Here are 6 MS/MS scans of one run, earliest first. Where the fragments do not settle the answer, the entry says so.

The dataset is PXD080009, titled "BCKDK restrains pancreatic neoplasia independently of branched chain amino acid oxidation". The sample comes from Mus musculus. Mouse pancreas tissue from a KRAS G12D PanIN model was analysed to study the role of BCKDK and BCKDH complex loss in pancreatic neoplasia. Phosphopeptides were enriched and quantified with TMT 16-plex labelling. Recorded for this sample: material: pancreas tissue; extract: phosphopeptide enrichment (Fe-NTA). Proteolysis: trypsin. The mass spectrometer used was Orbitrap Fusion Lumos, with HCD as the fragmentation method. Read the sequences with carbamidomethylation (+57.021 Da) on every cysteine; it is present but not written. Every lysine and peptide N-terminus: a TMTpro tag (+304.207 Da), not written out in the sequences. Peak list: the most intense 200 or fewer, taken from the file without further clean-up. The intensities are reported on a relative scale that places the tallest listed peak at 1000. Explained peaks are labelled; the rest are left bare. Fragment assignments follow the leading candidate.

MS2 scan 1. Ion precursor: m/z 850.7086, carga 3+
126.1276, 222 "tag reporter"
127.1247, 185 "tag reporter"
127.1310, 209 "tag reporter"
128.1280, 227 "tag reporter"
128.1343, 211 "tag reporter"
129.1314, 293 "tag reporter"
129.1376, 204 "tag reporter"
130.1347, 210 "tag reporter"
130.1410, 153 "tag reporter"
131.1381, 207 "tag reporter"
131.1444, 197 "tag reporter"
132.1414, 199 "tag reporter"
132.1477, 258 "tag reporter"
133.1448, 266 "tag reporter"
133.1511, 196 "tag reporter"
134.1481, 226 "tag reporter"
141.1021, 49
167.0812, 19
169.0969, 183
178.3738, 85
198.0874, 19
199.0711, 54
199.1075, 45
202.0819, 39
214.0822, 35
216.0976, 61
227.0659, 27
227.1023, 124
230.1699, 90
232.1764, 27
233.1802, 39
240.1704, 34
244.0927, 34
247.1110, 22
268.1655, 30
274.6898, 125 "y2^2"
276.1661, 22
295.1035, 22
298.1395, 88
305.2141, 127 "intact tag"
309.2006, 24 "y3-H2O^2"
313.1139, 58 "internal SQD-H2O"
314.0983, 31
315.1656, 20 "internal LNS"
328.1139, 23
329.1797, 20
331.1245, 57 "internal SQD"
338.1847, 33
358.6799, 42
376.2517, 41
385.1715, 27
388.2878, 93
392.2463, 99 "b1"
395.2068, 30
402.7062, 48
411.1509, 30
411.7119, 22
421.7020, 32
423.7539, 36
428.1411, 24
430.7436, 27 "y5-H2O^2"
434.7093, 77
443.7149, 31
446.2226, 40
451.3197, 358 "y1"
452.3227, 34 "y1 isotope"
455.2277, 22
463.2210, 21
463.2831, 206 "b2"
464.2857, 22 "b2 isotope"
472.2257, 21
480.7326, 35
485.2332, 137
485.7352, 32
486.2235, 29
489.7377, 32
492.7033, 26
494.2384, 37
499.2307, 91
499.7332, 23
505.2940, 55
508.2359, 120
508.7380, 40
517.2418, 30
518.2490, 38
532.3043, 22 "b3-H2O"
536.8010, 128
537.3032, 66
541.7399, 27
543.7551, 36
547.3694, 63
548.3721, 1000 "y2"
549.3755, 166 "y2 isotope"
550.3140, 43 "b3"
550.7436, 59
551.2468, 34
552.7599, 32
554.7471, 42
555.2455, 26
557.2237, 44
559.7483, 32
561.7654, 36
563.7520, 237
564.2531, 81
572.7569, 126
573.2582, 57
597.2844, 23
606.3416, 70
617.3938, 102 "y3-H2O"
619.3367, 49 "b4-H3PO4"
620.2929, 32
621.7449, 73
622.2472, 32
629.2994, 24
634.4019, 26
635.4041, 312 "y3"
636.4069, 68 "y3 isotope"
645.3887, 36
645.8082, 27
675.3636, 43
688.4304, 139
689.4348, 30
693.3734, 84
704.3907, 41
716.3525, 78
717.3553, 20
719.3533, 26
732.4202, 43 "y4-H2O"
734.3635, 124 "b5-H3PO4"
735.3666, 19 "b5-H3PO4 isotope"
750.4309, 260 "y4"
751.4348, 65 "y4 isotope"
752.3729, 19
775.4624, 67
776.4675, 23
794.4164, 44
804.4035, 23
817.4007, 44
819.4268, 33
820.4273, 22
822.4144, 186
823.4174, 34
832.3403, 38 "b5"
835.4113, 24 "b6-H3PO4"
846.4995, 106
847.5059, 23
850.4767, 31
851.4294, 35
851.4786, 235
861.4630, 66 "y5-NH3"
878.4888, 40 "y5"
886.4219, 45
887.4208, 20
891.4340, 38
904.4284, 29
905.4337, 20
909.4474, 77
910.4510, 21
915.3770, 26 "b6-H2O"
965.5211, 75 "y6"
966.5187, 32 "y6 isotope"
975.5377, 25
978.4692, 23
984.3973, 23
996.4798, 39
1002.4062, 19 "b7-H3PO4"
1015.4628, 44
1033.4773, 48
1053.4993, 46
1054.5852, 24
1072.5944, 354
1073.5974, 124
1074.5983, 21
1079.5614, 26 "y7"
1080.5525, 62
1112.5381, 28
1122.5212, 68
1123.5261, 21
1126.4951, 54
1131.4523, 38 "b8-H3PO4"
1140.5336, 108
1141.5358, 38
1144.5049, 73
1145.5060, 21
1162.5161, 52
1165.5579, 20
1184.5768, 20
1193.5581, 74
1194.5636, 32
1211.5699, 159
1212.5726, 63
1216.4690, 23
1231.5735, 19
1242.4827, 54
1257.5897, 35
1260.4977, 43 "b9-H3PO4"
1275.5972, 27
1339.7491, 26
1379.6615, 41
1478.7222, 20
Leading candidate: SASS(+79.97)DTS(+79.97)EELNSQDSPK
Probability: 0.60
Runners-up: SASS(+79.97)DT(+79.97)SEELNSQDSPK (confidence 0.35)
Too few site-determining ions to place the modification firmly.
Neutral mass: 2549.104 Da

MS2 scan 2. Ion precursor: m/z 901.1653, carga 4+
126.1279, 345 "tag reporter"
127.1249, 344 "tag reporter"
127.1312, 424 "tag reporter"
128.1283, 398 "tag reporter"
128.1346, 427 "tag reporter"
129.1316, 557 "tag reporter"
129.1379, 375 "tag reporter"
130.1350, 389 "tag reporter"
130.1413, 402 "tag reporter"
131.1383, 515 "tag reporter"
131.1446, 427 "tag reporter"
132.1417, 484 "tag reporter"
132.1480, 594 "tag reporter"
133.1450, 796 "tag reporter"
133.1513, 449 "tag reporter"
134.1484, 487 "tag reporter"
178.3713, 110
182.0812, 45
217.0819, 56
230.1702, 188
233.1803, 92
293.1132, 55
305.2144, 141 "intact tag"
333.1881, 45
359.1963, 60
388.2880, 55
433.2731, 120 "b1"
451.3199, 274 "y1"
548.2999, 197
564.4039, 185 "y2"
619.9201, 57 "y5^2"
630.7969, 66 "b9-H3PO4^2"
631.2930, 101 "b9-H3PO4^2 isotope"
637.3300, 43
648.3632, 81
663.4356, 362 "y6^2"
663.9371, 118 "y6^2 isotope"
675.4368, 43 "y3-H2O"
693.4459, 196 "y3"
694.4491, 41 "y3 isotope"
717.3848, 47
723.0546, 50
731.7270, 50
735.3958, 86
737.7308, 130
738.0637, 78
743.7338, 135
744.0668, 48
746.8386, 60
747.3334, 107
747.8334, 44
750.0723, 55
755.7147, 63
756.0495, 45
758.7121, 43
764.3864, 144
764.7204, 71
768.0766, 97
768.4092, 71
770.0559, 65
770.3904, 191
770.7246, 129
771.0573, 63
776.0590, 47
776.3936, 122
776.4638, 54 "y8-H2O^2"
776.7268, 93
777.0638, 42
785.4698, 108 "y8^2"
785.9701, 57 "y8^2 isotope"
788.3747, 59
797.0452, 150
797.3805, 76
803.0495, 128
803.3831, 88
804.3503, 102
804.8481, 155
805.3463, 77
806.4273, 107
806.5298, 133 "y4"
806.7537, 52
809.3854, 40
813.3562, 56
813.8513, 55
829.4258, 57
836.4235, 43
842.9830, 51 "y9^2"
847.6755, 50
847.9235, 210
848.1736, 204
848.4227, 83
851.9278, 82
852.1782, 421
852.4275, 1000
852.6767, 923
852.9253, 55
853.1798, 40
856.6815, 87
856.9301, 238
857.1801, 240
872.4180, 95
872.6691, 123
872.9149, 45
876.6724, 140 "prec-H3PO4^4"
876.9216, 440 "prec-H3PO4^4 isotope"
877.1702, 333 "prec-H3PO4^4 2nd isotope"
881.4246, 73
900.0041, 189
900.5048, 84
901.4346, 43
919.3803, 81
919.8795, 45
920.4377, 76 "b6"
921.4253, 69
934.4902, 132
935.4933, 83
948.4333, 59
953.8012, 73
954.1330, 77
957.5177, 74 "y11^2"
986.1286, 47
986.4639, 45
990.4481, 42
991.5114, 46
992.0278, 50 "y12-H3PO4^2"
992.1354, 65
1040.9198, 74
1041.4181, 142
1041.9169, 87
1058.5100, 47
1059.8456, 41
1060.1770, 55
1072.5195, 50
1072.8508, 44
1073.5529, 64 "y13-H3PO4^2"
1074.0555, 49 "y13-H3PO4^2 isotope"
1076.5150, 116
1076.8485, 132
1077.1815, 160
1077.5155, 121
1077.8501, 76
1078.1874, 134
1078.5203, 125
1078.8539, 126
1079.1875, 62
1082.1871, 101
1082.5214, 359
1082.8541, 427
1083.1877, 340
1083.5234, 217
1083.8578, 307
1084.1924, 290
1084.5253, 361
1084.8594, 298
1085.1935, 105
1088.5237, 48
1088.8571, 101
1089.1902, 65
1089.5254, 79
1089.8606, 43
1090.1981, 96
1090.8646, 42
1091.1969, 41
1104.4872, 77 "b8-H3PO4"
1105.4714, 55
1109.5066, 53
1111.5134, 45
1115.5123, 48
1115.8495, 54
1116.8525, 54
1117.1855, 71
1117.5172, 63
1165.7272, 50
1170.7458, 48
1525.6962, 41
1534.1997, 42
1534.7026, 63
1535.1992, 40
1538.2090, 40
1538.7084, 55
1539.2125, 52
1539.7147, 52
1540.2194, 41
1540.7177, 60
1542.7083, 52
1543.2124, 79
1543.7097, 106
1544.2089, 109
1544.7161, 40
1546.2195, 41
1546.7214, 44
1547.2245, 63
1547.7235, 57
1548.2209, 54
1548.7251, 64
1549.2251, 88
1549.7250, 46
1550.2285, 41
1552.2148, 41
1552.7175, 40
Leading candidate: QNGSNDS(+79.97)DRYS(+79.97)DNDEDSKIELK
Probability: 0.70
Runners-up: QNGSNDSDRY(+79.97)S(+79.97)DNDEDSKIELK (confidence 0.15); QNGSNDS(+79.97)DRYSDNDEDS(+79.97)KIELK (confidence 0.05)
Too few site-determining ions to place the modification firmly.
Neutral mass: 3600.632 Da

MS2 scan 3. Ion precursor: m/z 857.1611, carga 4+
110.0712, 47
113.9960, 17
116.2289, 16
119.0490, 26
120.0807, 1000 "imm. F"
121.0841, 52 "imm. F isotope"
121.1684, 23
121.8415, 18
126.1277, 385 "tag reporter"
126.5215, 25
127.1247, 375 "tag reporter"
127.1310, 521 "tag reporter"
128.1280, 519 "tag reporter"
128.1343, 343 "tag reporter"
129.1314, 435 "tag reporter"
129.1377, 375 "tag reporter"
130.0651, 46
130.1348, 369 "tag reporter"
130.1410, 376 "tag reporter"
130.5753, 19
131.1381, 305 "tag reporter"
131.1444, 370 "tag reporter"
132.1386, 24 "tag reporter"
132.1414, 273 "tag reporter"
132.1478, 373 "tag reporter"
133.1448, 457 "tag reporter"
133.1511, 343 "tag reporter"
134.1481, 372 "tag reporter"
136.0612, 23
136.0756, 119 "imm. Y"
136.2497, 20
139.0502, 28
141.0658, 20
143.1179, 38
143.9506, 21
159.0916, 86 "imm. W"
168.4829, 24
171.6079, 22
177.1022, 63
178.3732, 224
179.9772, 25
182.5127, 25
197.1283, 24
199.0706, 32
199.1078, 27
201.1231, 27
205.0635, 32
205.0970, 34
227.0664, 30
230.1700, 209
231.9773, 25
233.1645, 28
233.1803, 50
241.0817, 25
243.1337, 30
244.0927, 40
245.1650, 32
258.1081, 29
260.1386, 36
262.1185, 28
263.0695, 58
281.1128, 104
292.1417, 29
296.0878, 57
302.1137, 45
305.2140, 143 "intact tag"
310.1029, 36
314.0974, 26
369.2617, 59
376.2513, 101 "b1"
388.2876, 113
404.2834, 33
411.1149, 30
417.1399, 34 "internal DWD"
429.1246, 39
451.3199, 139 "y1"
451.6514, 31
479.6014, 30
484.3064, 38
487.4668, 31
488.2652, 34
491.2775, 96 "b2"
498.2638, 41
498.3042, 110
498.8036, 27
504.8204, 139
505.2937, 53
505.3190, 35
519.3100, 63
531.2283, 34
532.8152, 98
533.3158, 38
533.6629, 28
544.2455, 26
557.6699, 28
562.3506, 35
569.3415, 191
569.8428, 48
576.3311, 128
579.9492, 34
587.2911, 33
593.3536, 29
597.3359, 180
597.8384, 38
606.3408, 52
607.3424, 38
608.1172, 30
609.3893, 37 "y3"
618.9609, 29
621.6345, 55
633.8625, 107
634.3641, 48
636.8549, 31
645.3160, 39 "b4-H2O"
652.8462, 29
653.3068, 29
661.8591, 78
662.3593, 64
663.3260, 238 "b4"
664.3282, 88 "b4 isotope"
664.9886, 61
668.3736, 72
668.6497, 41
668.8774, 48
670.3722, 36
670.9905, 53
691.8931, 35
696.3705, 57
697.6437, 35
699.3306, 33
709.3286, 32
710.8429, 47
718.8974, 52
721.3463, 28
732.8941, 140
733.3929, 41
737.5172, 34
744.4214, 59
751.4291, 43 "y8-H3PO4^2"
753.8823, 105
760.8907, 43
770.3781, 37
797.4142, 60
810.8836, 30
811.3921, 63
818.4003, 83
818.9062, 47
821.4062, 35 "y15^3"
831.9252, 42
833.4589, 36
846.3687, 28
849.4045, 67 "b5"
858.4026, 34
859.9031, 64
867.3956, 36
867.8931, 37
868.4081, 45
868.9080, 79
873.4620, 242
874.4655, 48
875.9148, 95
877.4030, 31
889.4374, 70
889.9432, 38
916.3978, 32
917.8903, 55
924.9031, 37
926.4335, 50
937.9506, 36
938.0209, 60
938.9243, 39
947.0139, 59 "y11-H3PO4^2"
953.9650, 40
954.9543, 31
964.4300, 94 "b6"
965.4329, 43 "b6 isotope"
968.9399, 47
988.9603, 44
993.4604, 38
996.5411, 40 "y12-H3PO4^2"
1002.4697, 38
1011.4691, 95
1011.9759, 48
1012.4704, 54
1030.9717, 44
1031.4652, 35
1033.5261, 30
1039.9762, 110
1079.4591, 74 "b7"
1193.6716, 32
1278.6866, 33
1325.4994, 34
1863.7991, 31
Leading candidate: ADGDWDDQEVLDYFS(+79.97)DKESAK
Probability: 0.85
Runners-up: ADGDWDDQEVLDYFSDKES(+79.97)AK (confidence 0.15)
Too few site-determining ions to place the modification firmly.
Calculated monoisotopic mass: 3424.6170 Da
Precursor error: -0.5 ppm
Matched intensity: 53%
Bonds covered: 8 of 20
Neutral mass: 3424.615 Da

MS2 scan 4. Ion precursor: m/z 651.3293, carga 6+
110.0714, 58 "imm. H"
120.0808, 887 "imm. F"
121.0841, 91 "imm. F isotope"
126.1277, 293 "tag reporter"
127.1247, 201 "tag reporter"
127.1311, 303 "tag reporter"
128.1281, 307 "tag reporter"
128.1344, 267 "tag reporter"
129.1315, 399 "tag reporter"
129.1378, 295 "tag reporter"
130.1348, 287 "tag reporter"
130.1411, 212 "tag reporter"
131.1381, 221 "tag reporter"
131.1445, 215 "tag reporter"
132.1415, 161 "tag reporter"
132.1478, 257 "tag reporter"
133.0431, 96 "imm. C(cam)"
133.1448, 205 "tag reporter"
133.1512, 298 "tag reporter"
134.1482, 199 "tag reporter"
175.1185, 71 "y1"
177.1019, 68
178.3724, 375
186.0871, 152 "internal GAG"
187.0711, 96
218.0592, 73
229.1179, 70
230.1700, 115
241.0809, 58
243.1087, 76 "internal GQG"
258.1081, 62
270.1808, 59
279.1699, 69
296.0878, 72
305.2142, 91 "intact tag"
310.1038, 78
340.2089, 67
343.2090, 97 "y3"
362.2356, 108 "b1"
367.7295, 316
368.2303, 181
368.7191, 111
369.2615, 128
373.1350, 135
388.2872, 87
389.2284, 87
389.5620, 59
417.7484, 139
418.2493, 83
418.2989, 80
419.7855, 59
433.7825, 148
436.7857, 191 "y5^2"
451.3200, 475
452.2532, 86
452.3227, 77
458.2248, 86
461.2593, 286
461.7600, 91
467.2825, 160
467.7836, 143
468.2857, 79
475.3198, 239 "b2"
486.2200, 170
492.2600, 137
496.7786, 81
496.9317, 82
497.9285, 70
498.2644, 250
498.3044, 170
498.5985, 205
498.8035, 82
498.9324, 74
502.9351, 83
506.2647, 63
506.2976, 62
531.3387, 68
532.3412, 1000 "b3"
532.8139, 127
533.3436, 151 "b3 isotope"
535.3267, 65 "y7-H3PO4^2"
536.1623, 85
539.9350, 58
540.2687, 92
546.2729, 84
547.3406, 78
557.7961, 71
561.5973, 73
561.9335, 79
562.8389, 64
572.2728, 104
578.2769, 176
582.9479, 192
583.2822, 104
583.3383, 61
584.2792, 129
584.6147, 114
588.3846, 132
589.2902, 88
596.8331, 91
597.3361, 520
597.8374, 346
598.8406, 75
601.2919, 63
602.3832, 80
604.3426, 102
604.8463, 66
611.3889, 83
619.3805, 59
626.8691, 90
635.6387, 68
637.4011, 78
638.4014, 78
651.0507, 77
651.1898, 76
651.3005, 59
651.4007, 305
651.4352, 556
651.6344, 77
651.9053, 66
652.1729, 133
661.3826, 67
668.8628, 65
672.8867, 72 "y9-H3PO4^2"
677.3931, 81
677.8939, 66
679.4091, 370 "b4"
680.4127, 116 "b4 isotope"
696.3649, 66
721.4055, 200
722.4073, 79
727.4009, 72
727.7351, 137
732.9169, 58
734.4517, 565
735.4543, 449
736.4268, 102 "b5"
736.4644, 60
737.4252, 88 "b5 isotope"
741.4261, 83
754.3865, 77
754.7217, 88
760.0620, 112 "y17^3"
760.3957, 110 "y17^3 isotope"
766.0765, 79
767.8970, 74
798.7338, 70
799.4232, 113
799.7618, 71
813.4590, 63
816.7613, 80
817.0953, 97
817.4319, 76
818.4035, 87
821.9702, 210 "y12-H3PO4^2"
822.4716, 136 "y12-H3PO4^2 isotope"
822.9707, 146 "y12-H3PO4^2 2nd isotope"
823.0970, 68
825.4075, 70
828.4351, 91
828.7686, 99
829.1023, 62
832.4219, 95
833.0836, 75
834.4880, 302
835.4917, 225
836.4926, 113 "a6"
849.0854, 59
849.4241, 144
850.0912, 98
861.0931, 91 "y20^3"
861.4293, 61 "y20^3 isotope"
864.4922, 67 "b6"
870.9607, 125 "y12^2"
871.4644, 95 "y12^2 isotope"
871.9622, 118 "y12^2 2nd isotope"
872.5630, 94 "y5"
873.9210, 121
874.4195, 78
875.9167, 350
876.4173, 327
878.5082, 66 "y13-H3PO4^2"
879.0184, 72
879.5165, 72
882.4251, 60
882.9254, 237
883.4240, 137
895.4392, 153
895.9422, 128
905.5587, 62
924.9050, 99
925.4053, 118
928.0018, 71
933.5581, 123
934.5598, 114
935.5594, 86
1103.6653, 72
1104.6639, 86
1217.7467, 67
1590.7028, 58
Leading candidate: GIGFGQGAGCLSTDTGEHLGLQFQQS(+79.97)PKPAR
Probability: 0.90
Calculated monoisotopic mass: 3901.9432 Da
Precursor error: -2.8 ppm
Matched intensity: 35%
Bonds covered: 12 of 30
Neutral mass: 3901.932 Da
Likely co-fragmented peptide: TSDLIVLGLPWK, charge 3, m/z 650.73; its peaks: 451.3200 -> y1; 637.4011 -> y2; 721.4055 -> b4; 734.4517 -> y3; 834.4880 -> b5; 933.5581 -> b6; 1103.6653 -> b8

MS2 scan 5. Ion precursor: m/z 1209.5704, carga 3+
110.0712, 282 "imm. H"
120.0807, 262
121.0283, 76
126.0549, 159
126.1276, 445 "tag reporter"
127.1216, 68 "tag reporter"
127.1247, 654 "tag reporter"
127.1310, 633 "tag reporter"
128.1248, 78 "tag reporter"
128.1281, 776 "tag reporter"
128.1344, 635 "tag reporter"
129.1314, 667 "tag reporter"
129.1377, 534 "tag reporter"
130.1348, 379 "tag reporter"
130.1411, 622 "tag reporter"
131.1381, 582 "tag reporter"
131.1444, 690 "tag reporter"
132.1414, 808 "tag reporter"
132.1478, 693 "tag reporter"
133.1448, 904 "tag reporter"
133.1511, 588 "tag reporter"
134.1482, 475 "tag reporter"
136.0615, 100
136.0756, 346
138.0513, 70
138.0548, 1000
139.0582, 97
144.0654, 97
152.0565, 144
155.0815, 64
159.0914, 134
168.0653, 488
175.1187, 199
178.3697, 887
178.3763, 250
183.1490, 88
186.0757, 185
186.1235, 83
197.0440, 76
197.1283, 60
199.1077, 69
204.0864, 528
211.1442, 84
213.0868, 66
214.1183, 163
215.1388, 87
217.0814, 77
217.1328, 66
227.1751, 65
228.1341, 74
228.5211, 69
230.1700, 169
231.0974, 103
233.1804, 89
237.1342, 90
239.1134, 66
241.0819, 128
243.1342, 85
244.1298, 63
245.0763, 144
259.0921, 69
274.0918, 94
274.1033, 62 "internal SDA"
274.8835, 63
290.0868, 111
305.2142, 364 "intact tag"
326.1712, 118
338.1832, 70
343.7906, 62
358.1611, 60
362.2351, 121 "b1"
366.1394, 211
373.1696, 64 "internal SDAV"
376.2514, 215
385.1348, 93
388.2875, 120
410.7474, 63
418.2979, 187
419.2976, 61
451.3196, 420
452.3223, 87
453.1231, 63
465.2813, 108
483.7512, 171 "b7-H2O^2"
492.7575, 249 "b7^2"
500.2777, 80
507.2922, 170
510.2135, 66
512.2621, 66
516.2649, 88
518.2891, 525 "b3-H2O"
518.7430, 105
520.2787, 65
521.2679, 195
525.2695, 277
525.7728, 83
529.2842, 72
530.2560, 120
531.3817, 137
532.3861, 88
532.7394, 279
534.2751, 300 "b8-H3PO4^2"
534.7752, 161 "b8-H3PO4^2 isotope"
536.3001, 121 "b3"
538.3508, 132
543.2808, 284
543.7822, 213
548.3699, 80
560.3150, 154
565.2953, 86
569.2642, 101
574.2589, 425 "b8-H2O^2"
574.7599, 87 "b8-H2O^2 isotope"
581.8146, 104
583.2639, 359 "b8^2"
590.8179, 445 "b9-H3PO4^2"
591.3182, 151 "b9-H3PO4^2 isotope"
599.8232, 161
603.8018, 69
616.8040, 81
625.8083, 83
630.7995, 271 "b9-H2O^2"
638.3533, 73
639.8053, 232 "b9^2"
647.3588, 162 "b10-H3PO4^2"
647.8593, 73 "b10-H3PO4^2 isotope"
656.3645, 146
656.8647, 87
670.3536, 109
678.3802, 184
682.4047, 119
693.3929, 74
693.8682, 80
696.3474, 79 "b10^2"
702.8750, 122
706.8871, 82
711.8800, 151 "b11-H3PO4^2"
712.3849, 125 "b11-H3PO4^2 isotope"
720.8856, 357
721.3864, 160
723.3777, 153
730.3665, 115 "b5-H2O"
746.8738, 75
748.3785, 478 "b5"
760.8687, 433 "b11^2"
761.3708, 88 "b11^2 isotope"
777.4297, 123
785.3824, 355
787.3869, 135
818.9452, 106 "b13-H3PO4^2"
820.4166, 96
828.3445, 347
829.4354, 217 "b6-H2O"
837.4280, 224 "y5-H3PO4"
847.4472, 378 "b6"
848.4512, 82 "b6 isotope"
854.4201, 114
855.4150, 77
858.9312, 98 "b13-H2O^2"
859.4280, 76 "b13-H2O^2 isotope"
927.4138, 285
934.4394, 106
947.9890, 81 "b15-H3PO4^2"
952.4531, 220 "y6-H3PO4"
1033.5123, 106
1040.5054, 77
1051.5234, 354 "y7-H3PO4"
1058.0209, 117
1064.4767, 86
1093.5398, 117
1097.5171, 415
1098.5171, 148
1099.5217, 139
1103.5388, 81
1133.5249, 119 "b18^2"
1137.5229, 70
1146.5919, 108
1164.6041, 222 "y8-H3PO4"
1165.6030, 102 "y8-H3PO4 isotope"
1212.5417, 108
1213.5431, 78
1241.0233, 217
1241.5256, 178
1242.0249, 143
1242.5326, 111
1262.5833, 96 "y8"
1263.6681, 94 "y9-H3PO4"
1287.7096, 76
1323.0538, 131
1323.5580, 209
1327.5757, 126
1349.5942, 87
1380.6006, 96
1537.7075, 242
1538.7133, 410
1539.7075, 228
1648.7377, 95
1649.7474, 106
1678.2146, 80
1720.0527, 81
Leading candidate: GSSPDVHT(+79.97)LLEITEESDAVLVDKS(+79.97)DSD
Probability: 0.50
Runners-up: GSSPDVHT(+79.97)LLEITEESDAVLVDKSDS(+79.97)D (confidence 0.30); GSS(+79.97)PDVHTLLEITEESDAVLVDKS(+79.97)DSD (confidence 0.10); GSS(+79.97)PDVHTLLEITEESDAVLVDKSDS(+79.97)D (confidence 0.05)
Too few site-determining ions to place the modification firmly.
Neutral mass: 3625.689 Da

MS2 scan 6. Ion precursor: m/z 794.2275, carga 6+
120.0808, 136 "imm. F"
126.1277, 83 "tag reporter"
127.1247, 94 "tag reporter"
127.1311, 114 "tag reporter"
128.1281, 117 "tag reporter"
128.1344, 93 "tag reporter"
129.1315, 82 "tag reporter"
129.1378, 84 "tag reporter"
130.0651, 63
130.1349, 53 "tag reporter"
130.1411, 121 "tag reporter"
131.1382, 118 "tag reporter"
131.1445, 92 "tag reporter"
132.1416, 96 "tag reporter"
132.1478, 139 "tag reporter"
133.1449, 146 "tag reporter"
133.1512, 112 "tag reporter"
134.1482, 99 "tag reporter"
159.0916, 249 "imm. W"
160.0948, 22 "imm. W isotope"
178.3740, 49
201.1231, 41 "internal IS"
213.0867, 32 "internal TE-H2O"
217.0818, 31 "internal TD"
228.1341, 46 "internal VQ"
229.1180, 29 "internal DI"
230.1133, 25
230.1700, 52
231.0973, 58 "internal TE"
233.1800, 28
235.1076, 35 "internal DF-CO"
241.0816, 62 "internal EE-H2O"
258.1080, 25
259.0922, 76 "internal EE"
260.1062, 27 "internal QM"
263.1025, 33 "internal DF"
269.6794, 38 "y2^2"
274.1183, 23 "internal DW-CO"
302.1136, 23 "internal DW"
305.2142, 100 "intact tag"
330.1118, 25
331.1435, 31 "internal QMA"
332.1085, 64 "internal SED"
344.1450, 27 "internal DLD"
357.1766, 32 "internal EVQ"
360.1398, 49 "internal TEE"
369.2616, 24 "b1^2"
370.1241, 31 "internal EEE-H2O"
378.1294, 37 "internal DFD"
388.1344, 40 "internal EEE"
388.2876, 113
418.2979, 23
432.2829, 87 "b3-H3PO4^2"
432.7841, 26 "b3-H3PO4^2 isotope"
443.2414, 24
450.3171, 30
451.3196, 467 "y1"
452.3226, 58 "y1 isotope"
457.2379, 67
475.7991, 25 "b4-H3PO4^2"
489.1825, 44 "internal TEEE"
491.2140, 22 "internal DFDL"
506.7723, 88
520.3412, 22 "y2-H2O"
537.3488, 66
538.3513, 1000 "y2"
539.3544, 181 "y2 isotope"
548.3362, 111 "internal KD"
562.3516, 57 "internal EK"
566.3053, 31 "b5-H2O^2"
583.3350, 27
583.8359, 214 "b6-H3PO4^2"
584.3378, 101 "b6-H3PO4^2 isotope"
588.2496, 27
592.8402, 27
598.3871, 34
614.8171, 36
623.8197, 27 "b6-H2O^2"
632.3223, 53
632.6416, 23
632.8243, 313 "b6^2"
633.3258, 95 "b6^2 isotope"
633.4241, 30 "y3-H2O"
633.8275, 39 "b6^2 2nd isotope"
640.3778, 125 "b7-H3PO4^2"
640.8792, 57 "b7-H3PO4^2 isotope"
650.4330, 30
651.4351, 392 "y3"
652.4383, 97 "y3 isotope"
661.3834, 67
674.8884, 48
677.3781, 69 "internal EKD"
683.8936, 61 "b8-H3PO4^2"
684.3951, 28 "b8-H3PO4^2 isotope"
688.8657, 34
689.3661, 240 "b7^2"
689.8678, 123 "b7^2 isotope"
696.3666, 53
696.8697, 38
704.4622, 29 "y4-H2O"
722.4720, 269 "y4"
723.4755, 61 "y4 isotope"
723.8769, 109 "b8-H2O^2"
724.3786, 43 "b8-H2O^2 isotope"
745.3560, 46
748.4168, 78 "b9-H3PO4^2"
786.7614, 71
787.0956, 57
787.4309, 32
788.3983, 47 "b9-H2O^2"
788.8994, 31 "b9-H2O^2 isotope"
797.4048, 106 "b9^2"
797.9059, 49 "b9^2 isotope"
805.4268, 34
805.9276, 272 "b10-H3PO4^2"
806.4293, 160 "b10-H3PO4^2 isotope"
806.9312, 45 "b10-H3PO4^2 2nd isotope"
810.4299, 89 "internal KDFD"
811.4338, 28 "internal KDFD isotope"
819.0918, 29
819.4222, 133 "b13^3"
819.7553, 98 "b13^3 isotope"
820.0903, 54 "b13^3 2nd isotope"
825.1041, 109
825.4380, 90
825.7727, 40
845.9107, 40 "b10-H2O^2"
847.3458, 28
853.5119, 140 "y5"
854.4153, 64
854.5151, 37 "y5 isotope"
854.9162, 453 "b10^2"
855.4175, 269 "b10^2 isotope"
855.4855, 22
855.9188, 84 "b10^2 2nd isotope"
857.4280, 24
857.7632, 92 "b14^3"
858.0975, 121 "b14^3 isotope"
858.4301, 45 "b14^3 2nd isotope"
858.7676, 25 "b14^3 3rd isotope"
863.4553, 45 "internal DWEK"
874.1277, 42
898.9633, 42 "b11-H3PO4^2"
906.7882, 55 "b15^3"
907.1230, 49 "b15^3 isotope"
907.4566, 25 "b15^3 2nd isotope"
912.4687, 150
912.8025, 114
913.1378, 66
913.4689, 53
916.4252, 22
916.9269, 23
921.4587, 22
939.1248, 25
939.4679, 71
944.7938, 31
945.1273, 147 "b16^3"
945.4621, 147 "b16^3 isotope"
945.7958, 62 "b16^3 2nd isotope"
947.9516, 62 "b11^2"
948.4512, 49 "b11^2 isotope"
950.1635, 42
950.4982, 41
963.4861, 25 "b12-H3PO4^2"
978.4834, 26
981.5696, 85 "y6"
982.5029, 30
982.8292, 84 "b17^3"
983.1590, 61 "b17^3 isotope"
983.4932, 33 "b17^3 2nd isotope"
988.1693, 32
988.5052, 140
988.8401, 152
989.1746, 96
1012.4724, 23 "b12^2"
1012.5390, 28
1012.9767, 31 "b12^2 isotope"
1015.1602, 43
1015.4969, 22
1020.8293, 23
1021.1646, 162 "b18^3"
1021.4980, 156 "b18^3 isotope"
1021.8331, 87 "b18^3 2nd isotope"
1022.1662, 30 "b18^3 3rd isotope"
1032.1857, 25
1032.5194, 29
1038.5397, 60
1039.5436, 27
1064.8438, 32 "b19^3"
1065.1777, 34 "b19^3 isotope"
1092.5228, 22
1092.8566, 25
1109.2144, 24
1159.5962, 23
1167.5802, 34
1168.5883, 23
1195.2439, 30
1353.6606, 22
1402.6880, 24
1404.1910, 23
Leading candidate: KGS(+79.97)STDISEDWEKDFDLDMTEEEVQMALSK
Probability: 0.80
Runners-up: KGSS(+79.97)TDISEDWEKDFDLDMTEEEVQMALSK (confidence 0.15); KGSST(+79.97)DISEDWEKDFDLDMTEEEVQMALSK (confidence 0.05)
Too few site-determining ions to place the modification firmly.
Neutral mass: 4759.321 Da